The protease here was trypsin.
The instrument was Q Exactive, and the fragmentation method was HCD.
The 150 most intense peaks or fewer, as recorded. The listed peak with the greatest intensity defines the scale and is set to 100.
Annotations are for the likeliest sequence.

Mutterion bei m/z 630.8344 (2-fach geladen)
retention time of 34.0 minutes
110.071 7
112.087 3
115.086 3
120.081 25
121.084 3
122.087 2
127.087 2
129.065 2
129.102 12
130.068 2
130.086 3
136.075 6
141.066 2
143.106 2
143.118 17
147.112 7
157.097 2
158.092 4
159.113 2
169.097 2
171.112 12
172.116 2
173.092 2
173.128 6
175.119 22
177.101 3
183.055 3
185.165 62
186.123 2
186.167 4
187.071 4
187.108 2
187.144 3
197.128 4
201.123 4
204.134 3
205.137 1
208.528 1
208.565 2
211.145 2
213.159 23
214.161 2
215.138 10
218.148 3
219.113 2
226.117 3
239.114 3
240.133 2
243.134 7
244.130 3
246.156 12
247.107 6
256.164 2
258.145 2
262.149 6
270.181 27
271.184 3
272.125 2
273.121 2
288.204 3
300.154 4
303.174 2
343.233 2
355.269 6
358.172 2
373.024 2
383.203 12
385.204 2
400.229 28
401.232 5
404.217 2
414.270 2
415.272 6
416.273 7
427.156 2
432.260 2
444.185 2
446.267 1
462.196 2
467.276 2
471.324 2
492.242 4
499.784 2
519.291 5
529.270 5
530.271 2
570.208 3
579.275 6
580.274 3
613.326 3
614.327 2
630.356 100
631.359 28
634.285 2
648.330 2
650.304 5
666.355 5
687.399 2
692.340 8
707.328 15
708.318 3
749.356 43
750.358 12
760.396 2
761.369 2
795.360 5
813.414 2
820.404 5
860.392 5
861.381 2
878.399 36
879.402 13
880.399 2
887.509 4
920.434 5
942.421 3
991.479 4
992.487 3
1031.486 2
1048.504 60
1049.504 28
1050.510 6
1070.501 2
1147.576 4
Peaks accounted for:
m/z 175.119: y1+
m/z 303.174: y2+
m/z 400.229: y3+
m/z 529.270: y4+
m/z 692.340: y5+
m/z 749.356: y6+
m/z 878.399: y7+
m/z 991.479: y8+
m/z 1048.504: y9+
m/z 1147.576: y10+
m/z 213.159: b2+
m/z 270.181: b3+
m/z 158.092: y1-NH3+
m/z 383.203: y3-NH3+
m/z 860.392: y7-H2O+
m/z 861.381: y7-NH3+
m/z 1031.486: y9-NH3+
m/z 185.165: a2+
m/z 129.102: int(VG-CO)
m/z 143.118: int(GL-CO)
m/z 157.097: int(VG)
m/z 171.112: int(GL)
m/z 187.071: int(EG)
m/z 215.138: int(LE-CO)
m/z 226.117: int(PQ)
m/z 243.134: int(LE)
m/z 300.154: int(GLE)
m/z 112.087: R-NH3 immonium
m/z 136.075: Y immonium
m/z 172.116: int(GL) iso1
m/z 186.167: a2+ iso1
m/z 214.161: b2+ iso1
m/z 271.184: b3+ iso1
m/z 401.232: y3+ iso1
m/z 530.271: y4+ iso1
m/z 750.358: y6+ iso1
m/z 879.402: y7+ iso1
m/z 880.399: y7+ iso2
m/z 992.487: y8+ iso1
m/z 1049.504: y9+ iso1
m/z 1050.510: y9+ iso2
Match: LVGLEGYEPQR, probability 99%
PTMs: none | Molecular formula: C56H89N15O18 | Theoretical neutral mass: 1259.6510 Da | Cleavages seen: 10 of 10 | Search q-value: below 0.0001 | Order not fixed by the main ion series: none